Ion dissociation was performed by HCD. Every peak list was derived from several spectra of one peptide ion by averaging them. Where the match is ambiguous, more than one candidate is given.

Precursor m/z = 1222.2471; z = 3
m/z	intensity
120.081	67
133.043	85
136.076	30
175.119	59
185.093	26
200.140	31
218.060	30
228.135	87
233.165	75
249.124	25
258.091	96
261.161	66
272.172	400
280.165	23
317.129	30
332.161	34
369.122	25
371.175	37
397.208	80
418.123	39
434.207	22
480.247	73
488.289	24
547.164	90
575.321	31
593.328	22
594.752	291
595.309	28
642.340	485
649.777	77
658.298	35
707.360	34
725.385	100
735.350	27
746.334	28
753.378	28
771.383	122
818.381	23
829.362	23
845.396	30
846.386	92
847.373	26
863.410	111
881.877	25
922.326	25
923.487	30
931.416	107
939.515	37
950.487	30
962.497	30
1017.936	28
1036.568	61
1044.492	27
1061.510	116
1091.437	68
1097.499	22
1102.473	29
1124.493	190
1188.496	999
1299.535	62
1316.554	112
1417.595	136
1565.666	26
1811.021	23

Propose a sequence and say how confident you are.
- FLLNSC[Carbamidomethyl]QPTPGLETLNLTTFTQPC[Carbamidomethyl]C[Carbamidomethyl]EPC[Carbamidomethyl]LPR - 99%

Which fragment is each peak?
120.08 [F immonium] | 133.04 [C(cam) immonium] | 175.12 [y1] | 200.14 [internal LN-CO] | 228.14 [internal LN] | 233.17 [a2] | 249.12 [internal TF] | 258.09 [internal PC[Carbamidomethyl]] | 261.16 [b2] | 272.17 [y2] | 371.18 [internal PC[Carbamidomethyl]L] | 397.21 [internal PGLE] | 418.12 [internal PC[Carbamidomethyl]C[Carbamidomethyl]] | 488.29 [b4] | 547.16 [internal PC[Carbamidomethyl]C[Carbamidomethyl]E] | 575.32 [b5] | 594.75 [y9^2] | 595.31 [internal PTPGLE] | 642.34 [y5] | 649.78 [y10-H2O^2] | 707.36 [a6] | 735.35 [b6] | 753.38 [y6-H2O] | 771.38 [y6] | 845.40 [b7-H2O] | 846.39 [b7-NH3] | 863.41 [b7] | 931.42 [y7] | 1044.49 [b9-NH3] | 1061.51 [b9] | 1091.44 [y8] | 1188.50 [y9] | 1299.54 [y10-NH3] | 1316.55 [y10] | 1417.60 [y11]

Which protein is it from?
Keratin-associated protein 3-2 (KRTAP3-2, Q9BYR7), residues 66 to 96 (shared; other genes: 1).

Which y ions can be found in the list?
y1, y2, y5, y6, y7, y8, y9, y10 and y11.